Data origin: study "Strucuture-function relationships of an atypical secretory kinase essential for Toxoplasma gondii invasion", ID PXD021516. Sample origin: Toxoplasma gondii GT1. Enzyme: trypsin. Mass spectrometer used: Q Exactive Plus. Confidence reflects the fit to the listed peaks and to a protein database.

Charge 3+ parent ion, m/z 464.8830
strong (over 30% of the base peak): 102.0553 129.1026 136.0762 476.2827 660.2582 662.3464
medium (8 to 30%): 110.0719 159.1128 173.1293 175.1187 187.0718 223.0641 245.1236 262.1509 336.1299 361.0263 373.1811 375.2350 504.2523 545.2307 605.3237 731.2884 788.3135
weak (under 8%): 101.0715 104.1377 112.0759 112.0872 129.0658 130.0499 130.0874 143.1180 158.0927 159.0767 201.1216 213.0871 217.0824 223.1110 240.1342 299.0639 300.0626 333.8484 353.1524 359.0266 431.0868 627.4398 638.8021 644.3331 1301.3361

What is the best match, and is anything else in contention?
RTDGDDAGETLSR, 0.99

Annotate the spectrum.
* 101.07 = int. AG-CO
* 102.06 = immonium E
* 112.09 = immonium R-NH3
* 129.07 = int. AG
* 158.09 = y1-NH3
* 159.08 = int. DA-CO
* 173.13 = int. LS-CO
* 175.12 = y1
* 187.07 = int. DA
* 201.12 = int. LS
* 217.08 = int. TD
* 245.12 = y2-NH3
* 262.15 = y2
* 373.18 = b3
* 375.24 = y3
* 476.28 = y4
* 545.23 = b5
* 605.32 = y5
* 644.33 = y6-H2O
* 660.26 = b6
* 662.35 = y6
* 731.29 = b7
* 788.31 = b8

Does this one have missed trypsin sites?
It contains 1, located after R1.

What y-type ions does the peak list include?
y1, y2, y3, y4, y5 and y6.

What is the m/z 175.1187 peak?
mz=175.1187; ion=y1; description=the last residue (R), charge 1+